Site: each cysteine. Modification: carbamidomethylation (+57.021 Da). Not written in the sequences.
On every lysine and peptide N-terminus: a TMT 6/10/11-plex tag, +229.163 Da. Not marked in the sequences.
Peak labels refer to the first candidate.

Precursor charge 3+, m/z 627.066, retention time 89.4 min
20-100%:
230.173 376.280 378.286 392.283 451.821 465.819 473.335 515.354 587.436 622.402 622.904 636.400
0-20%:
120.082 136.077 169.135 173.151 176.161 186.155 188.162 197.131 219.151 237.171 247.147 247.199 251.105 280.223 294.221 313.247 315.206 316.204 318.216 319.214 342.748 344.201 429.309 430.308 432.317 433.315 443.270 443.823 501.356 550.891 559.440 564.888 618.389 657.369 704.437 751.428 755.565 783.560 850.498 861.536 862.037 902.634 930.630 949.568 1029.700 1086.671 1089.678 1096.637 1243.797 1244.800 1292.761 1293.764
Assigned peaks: 376.28 (y(1)) | 473.34 (y(2)) | 237.17 (y(2)++) | 636.40 (y(3)) | 751.43 (y(4)) | 850.50 (y(5)) | 949.57 (y(6)) | 1096.64 (y(7)) | 1292.76 (y(9)) | 587.44 (b(1)) | 294.22 (b(1)++) | 342.75 (b(2)++) | 783.56 (b(3)) | 392.28 (b(3)++) | 930.63 (b(4)) | 465.82 (b(4)++) | 1029.70 (b(5)) | 515.35 (b(5)++) | 564.89 (b(6)++) | 1243.80 (b(7)) | 622.40 (b(7)++) | 618.39 (y(3)-H2O) | 559.44 (a(1)) | 755.57 (a(3)) | 902.63 (a(4)) | 169.14 (int(PV-CO)) | 197.13 (int(PV)) | 219.15 (int(VF-CO)) | 247.15 (int(VF)) | 344.20 (int(PVF)) | 443.27 (int(PVFV)) | 657.37 (int(PVFVVD)) | 120.08 (immonium F) | 136.08 (immonium Y) | 230.17 (whole tag) | 622.90 (b(7)++ iso1) | 1244.80 (b(7) iso1) | 1293.76 (y(9) iso1)
Leading candidate: KPVFVVDYPK
Est. probability: 99%
Modifications: only the fixed ones
Backbone bonds with an ion: 9 of 9
Observed mass: 1878.176 Da

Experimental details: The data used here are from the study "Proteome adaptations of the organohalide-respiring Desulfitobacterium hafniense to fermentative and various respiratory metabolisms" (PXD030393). Sample source (organism): Desulfitobacterium hafniense DCB-2. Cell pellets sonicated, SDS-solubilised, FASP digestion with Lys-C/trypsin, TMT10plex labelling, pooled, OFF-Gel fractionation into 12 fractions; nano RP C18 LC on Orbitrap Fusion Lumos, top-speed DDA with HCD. Experimental condition: strain: DCB-2; material: cells; extract: OFF-Gel peptide fraction; fraction: 11. Peptides were produced with trypsin as the protease. The instrument was Orbitrap Fusion Lumos, and the fragmentation method was HCD.